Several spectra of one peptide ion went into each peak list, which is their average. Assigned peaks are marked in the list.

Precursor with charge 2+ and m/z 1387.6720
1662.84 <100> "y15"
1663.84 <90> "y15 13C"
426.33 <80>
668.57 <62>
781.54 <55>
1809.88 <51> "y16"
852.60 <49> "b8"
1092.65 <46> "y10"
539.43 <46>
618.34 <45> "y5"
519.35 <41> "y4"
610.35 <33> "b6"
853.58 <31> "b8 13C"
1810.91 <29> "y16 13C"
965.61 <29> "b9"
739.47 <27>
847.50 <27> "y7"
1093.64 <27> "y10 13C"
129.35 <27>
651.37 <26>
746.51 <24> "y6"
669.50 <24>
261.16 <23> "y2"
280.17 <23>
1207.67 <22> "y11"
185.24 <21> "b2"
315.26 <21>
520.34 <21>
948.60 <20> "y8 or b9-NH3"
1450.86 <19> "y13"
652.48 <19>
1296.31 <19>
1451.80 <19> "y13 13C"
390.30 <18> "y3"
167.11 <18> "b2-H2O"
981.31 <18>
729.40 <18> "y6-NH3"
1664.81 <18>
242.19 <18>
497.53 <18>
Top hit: IAPSLQLEIFPDNEDGSTTQVEENK (0.99)
Modifications: none | Chemical formula: C119H188N30O46 | Explained intensity: 61% | Backbone bonds with an ion: 14 of 24

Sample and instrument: Organism of origin: Zea mays. The fragmentation method was HCD. Expect fragment mass errors of up to 0.5 m/z.